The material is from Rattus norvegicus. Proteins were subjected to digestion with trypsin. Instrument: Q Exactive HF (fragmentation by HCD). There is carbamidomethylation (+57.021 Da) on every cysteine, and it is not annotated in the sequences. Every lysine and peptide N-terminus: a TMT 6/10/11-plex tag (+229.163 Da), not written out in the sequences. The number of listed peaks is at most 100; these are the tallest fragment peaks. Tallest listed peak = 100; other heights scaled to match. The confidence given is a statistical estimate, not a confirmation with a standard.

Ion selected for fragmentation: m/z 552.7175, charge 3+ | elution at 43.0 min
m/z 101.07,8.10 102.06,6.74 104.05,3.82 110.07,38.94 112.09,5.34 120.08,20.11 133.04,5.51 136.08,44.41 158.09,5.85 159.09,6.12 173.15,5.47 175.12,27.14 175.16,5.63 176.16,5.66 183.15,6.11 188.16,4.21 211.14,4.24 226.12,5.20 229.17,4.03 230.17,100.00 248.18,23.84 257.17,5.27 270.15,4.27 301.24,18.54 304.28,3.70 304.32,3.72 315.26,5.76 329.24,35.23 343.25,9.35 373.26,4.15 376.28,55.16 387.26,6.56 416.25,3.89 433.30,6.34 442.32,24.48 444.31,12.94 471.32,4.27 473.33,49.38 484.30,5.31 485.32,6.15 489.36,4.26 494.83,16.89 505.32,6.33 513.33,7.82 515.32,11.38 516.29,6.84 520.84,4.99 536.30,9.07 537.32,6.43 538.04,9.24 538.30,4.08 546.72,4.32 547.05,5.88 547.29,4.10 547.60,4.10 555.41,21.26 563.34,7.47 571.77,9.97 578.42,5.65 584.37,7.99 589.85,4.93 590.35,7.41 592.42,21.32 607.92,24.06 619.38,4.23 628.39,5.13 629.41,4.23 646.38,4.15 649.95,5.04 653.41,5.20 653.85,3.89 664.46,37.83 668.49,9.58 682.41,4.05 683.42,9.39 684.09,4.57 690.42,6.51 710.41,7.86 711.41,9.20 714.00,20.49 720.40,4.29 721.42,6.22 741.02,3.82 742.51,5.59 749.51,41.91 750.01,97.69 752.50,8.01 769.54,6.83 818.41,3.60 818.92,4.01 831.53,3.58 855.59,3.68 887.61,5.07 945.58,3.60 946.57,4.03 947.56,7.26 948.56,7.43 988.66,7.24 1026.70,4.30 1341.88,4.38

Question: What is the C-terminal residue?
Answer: Lysine, K.

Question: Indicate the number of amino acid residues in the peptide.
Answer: Residue count: 9.

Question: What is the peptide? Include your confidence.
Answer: VLLLTGKPK (99%)

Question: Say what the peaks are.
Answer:
intact tag 230.17
a1 301.24
b1 329.24
y1 376.28
b2 442.32
y4^2 444.31
y2 473.33
y5^2 494.83
parent-H2O^3 546.72
parent-NH3^3 547.05
b3 555.41
b7^2 592.42
y7^2 607.92
y8^2 664.46
b4 668.49
b5 769.54
y4 887.61
y5 988.66

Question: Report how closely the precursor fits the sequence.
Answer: With a calculated m/z of 552.7179, the error comes to -0.7 ppm.